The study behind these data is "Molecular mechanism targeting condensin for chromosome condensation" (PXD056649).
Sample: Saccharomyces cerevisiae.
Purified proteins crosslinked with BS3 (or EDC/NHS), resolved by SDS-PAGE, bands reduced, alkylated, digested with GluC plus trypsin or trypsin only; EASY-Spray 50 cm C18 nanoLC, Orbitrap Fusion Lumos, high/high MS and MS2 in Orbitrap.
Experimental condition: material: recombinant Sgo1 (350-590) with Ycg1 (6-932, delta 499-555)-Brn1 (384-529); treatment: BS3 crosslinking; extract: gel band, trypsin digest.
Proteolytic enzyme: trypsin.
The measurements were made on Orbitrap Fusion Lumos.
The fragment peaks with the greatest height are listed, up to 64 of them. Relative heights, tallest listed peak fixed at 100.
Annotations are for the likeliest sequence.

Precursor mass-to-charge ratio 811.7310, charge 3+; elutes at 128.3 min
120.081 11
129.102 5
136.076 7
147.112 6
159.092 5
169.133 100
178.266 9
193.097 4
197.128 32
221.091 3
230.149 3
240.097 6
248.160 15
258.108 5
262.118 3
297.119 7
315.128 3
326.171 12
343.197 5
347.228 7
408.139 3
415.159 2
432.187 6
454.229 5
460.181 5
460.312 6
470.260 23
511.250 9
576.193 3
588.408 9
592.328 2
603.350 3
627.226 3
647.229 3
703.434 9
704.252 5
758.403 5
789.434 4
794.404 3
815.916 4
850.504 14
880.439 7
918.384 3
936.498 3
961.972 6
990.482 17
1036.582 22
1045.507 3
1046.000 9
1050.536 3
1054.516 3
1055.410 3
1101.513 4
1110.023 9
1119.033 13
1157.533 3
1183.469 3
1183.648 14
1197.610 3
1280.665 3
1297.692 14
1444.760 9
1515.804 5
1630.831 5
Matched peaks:
120.08 → imm. F
129.10 → y1-H2O+
136.08 → imm. Y
147.11 → y1+
159.09 → imm. W
169.13 → a2+
193.10 → int GY-CO
197.13 → b2+
221.09 → int GY
230.15 → y2-H2O+
240.10 → int EQ-H2O
248.16 → y2+
258.11 → int EQ
262.12 → int FN
297.12 → int EQG-H2O
315.13 → int EQG
326.17 → b3+
347.23 → y3+
408.14 → int YED
454.23 → b4+
460.31 → y4+
511.25 → b5+
588.41 → y5+
592.33 → y9++
703.43 → y6+
758.40 → y12++
815.92 → y13++
850.50 → y7+
880.44 → y14++
918.38 → b8+
961.97 → y15++
990.48 → y16++
1036.58 → y8+
1045.51 → y17-H2O++
1046.00 → y17-NH3++
1054.52 → y17++
1110.02 → y18-H2O++
1119.03 → y18++
1183.65 → y9+
1280.67 → y10-NH3+
1297.69 → y10+
1444.76 → y11+
1515.80 → y12+
1630.83 → y13+
Match: (+26.02)-AVEQGYEDAFNFWFDKLVTK [likely]
Precursor neutral mass: 2432.171 Da